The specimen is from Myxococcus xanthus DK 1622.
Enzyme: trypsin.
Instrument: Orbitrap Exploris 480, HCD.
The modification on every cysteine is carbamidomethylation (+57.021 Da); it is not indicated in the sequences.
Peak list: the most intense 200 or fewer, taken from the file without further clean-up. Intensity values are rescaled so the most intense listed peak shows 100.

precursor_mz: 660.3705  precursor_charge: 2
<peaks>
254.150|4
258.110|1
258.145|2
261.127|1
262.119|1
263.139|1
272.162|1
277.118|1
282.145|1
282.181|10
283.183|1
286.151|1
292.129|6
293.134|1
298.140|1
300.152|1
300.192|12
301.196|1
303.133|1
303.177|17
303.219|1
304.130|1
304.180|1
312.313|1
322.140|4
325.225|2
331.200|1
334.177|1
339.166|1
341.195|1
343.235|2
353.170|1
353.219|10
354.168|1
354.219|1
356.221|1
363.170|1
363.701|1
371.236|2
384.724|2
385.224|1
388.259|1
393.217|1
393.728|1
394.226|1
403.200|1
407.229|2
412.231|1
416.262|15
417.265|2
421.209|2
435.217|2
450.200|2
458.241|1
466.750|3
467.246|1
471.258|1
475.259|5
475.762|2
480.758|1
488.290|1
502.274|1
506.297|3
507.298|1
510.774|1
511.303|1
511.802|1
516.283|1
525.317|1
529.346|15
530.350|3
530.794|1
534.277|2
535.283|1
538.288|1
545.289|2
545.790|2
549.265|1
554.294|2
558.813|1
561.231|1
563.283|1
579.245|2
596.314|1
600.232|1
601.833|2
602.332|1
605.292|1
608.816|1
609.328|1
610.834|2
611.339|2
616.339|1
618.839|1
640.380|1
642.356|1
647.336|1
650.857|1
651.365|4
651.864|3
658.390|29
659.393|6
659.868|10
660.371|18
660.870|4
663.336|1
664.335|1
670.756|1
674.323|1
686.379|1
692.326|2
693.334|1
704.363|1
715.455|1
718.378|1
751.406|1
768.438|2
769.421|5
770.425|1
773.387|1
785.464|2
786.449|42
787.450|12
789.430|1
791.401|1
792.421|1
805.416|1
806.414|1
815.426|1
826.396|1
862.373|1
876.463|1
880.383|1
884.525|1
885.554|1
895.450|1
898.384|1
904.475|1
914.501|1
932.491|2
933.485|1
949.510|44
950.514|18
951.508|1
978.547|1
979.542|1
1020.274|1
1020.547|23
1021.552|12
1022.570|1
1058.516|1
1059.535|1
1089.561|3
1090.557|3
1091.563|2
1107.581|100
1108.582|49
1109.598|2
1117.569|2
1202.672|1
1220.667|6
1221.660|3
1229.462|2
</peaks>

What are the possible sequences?
VLSAYQELLAGR (confident)

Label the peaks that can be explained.
254.15 internal LSA-18, 258.11 internal QE, 272.16 internal LSA, 282.18 b(3)-18, 283.18 b(3)-18 M+1, 286.15 y(3)-17, 292.13 internal YQ, 293.13 internal YQ M+1, 300.19 b(3), 301.20 b(3) M+1, 303.18 y(3), 304.13 internal SAY-18, 304.18 y(3) M+1, 322.14 internal SAY, 353.22 b(4)-18, 356.22 internal ELL, 384.72 y(7)-18^2, 385.22 y(7)-18^2 M+1, 393.73 y(7)^2, 394.23 y(7)^2 M+1, 416.26 y(4), 417.27 y(4) M+1, 450.20 internal SAYQ, 466.75 y(8)-17^2, 475.26 y(8)^2, 475.76 y(8)^2 M+1, 510.77 y(9)^2, 516.28 b(5)-18, 529.35 y(5), 530.35 y(5) M+1, 545.29 y(10)-18^2, 545.79 y(10)-18^2 M+1, 554.29 y(10)^2, 601.83 y(11)-18^2, 602.33 y(11)-18^2 M+1, 610.83 y(11)^2, 611.34 y(11)^2 M+1, 640.38 y(6)-18, 651.37 prec-18^2, 651.86 prec-18^2 M+1, 658.39 y(6), 659.39 y(6) M+1, 660.37 prec^2, 660.87 prec^2 M+1, 768.44 y(7)-18, 769.42 y(7)-17, 770.43 y(7)-17 M+1, 773.39 b(7)-18, 786.45 y(7), 787.45 y(7) M+1, 791.40 b(7), 904.48 b(8), 932.49 y(8)-17, 949.51 y(8), 950.51 y(8) M+1, 1020.55 y(9), 1021.55 y(9) M+1, 1089.56 y(10)-18, 1090.56 y(10)-17, 1091.56 y(10)-17 M+1, 1107.58 y(10), 1108.58 y(10) M+1, 1220.67 y(11), 1221.66 y(11) M+1